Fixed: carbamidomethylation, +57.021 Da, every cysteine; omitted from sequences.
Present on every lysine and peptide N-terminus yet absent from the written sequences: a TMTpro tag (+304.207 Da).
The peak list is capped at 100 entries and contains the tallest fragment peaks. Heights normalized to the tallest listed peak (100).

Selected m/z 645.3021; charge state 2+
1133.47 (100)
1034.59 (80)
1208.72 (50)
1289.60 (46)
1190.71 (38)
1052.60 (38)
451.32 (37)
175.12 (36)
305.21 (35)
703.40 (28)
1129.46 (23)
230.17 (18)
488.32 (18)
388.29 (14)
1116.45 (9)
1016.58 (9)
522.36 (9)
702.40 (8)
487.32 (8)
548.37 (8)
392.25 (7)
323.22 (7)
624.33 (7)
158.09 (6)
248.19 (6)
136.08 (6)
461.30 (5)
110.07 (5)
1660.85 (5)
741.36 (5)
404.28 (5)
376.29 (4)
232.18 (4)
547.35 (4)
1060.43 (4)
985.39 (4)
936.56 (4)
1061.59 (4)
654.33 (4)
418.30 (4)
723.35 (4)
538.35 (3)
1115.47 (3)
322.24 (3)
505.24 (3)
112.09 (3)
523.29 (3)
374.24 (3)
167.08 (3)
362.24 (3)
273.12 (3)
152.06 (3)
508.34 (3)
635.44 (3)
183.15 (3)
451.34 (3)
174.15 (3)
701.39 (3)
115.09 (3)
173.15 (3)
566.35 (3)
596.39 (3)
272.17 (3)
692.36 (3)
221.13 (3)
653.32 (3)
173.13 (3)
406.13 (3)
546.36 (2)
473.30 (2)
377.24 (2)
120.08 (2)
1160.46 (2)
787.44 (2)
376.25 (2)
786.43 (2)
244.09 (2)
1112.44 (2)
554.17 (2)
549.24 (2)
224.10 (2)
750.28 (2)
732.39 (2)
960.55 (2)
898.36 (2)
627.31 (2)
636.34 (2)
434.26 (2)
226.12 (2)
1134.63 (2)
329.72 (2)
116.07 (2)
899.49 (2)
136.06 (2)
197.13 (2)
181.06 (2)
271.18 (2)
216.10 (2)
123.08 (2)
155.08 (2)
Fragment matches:
175.12 → y1
549.24 → y5
898.36 → y8
392.25 → b1
523.29 → b2
654.33 → b3
741.36 → b4
158.09 → y1-NH3
273.12 → y2-NH3
750.28 → y7-NH3
723.35 → b4-H2O
1289.60 → p
112.09 → imm R-NH3
305.21 → cleaved tag
Peptide call: SMMSMGADR, 0.90
Monoisotopic mass: 1288.5899 Da; Mass error: -0.2 ppm; Intensity explained: 19%; Cleavages seen: 5 of 8; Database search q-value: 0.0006; Protein: Protein SON (Son, Q9QX47); Position in protein: 1077-1085; Protein's organism: Mus musculus; Measured neutral mass: 1288.590 Da; Order not shown by the fragments: M5-D8

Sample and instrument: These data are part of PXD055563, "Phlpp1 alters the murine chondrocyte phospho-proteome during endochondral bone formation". Sample from Mus musculus. Digested with trypsin. The measurements were made on Orbitrap Fusion Lumos.